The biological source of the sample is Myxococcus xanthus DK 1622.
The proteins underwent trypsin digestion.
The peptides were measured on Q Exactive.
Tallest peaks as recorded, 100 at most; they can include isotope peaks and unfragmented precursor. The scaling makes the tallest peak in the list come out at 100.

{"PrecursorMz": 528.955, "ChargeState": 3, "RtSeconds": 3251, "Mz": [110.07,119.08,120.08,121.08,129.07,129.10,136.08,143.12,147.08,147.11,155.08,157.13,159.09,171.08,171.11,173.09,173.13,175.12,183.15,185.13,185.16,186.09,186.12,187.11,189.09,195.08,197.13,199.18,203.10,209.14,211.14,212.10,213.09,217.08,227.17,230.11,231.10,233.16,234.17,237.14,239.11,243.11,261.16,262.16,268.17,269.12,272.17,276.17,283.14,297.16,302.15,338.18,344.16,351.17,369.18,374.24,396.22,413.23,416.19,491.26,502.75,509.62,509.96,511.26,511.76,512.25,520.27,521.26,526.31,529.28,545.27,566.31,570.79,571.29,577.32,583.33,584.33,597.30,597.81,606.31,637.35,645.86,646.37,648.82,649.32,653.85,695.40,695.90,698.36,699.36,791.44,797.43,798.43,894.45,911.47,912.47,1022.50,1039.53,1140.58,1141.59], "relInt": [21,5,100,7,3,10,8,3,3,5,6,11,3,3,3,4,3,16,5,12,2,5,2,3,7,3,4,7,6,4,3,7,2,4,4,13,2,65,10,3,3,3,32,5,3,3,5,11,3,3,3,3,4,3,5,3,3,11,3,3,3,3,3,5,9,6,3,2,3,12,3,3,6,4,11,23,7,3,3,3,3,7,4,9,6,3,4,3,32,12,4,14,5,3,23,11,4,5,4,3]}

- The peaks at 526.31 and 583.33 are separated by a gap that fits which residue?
  The separation is 57.02, consistent with glycine (G) at residue mass 57.02.

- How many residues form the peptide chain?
  14 residues in total.

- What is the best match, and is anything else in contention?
  FLLATQNVDGLHTR
Confidence: 0.99

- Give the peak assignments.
  175.12 is y1, 276.17 is y2, 413.23 is y3, 526.31 is y4, 583.33 is y5, 698.36 is y6, 797.43 is y7, 911.47 is y8, 1039.53 is y9, 520.27 is y9²⁺, 1140.58 is y10, 570.79 is y10²⁺, 606.31 is y11²⁺, 261.16 is b2, 374.24 is b3, 1022.50 is y9-NH3, 511.26 is y9-H2O²⁺, 511.76 is y9-NH3²⁺, 597.30 is y11-H2O²⁺, 653.85 is y12-H2O²⁺, 233.16 is a2, 143.12 is internal GL-CO, 155.08 is internal AT-H2O, 157.13 is internal LA-CO, 171.11 is internal GL, 173.09 is internal AT, 185.13 is internal LA, 199.18 is internal LL-CO, 212.10 is internal TQ-H2O, 227.17 is internal LL, 230.11 is internal TQ, 239.11 is internal HT, 243.11 is internal QN, 344.16 is internal TQN, 110.07 is immonium H, 120.08 is immonium F, 121.08 is immonium F 13C, 234.17 is a2 13C, 262.16 is b2 13C, 571.29 is y10²⁺ 13C, 584.33 is y5 13C, 597.81 is y11-H2O²⁺ 13C, 699.36 is y6 13C, 798.43 is y7 13C, 912.47 is y8 13C, 1141.59 is y10 13C

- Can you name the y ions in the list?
  y1, y2, y3, y4, y5, y6, y7, y8, y9, y10 and y11.

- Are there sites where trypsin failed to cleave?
  No site was missed.

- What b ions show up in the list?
  b2 and b3.

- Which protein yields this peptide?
  NAD-dependent protein deacylase (cobB, Q1D737), residues 91 to 104.